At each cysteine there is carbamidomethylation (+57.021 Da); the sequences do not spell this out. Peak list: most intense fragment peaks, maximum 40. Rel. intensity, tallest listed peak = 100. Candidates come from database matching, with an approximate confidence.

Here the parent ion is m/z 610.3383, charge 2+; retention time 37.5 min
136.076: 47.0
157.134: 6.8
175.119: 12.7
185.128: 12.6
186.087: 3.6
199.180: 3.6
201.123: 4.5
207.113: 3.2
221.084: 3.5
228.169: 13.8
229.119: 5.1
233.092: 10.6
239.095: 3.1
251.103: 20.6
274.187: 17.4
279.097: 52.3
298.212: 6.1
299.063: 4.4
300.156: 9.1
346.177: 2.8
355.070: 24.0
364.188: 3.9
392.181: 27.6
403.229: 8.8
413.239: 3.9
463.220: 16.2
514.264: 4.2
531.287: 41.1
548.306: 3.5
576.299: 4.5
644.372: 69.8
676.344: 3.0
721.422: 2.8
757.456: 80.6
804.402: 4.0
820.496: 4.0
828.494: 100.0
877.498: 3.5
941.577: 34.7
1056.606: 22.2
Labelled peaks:
| m/z | ion |
|---|---|
| 136.076 | immonium Y |
| 157.134 | int(IA-CO) |
| 175.119 | y1+ |
| 185.128 | int(IA) |
| 201.123 | int(DI-CO) |
| 229.119 | int(DI) |
| 251.103 | a2+ |
| 274.187 | y2+ |
| 279.097 | b2+ |
| 298.212 | int(IAL) |
| 300.156 | int(DIA) |
| 364.188 | a3+ |
| 392.181 | b3+ |
| 403.229 | y3+ |
| 413.239 | int(DIAL) |
| 463.220 | b4+ |
| 514.264 | y4-NH3+ |
| 531.287 | y4+ |
| 548.306 | a5+ |
| 576.299 | b5+ |
| 644.372 | y5+ |
| 757.456 | y6+ |
| 828.494 | y7+ |
| 941.577 | y8+ |
| 1056.606 | y9+ |
Matches:
  YDIALIQEVR: secure
Theoretical neutral mass: 1218.6608 Da
Precursor mass error: +1.0 ppm
Explained intensity: 87%
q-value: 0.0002
Protein match: Deoxyribonuclease-1 (DNASE1, Q4AEE3)
Protein positions: 54-63
Precursor neutral mass: 1218.662 Da
Order not shown by the fragments: none

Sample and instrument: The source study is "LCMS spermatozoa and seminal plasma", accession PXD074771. The biological material was derived from Equus caballus. The sample: material: seminal plasma. Proteins were cut into peptides with trypsin. Mass spectrometer: Q Exactive HF. Fragmentation method: HCD.